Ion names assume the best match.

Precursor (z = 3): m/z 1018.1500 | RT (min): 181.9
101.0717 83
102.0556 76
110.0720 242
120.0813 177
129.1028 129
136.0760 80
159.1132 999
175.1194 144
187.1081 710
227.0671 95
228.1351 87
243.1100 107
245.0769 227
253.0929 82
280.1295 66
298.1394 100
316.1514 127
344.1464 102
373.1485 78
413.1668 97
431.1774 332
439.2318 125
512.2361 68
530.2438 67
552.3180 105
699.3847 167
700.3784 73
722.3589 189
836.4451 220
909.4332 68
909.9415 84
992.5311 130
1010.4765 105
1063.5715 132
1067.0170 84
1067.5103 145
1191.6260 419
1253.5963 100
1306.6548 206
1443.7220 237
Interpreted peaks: y1 = 175.12, y3 = 439.23, y4 = 552.32, y5 = 699.38, y6 = 836.45, y8 = 992.53, y9 = 1063.57, y11 = 1191.63, y12 = 1306.65, y13 = 1443.72, y13^2 = 722.36, y16^2 = 909.43, y18^2 = 1010.48, y19^2 = 1067.02, b2 = 187.11, b3 = 316.15, b4 = 431.18, b5 = 530.24, b3-18 = 298.14, b4-18 = 413.17, b5-18 = 512.24, a2 = 159.11, internal ED-18 = 227.07, internal VQ = 228.14, internal QN = 243.11, internal ED = 245.08, internal HD = 253.09, internal VED = 344.15, imm Q = 101.07, imm E = 102.06, imm H = 110.07, imm F = 120.08, imm Y = 136.08, y16^2 13C = 909.94, y19^2 13C = 1067.51
ID: SVEDVQNFLSDC[Carbamidomethyl]TIHDGAAGVHFIYTR with an M+1 precursor
Estimated probability: 0.90
Chemical formula: C133H199N37O44S | Theoretical neutral mass: 3050.4192 Da | Matched intensity: 93% | Bond coverage: 17 of 26 | Species: Homo sapiens | Order taken from the database: S1-V2, Q6-F8, S10-D11, C12-I14, G17-A18, G20-V21, Y25-T26

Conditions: Material from Homo sapiens was analysed. Sample conditions: material: peripheral blood mononuclear cells; treatment: inflammatory stimulation; extract: cytoplasmic protein fraction; method: Q Exactive, shotgun LC-MS/MS. How were the ions fragmented? By HCD.